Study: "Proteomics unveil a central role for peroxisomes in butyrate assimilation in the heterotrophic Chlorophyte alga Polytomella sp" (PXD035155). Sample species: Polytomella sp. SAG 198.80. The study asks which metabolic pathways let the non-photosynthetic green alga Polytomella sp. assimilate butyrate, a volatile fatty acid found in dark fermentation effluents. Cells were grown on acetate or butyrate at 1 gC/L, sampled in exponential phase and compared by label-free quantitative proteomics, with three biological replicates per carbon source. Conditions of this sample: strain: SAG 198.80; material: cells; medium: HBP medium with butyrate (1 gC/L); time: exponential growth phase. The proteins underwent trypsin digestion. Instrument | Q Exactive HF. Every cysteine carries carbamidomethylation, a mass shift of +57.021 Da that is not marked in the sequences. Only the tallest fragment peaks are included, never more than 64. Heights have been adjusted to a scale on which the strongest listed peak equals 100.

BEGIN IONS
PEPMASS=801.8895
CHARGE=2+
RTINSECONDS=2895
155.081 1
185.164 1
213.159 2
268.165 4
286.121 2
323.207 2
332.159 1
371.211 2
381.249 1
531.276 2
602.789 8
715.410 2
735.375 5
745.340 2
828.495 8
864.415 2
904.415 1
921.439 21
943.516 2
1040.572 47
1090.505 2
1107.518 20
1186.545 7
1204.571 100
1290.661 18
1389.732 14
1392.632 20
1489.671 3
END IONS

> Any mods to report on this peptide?
No, none.

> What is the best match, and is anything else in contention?
1. LPGMPWGENGLFER 99%

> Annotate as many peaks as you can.
1204.571 -> y10, 921.439 -> y8, 1392.632 -> y12, 1107.518 -> y9, 602.789 -> y10++, 735.375 -> y6, 268.165 -> b3, 1489.671 -> y13, 864.415 -> y7, 745.340 -> y13++, 286.121 -> int PGM, 155.081 -> int PG, 904.415 -> y8-NH3

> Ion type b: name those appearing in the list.
b3.

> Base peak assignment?
Ion: y10. m/z: 1204.571. Corresponds to the last 10 residues (PWGENGLFER), charge 1+.

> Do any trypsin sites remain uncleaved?
None were missed.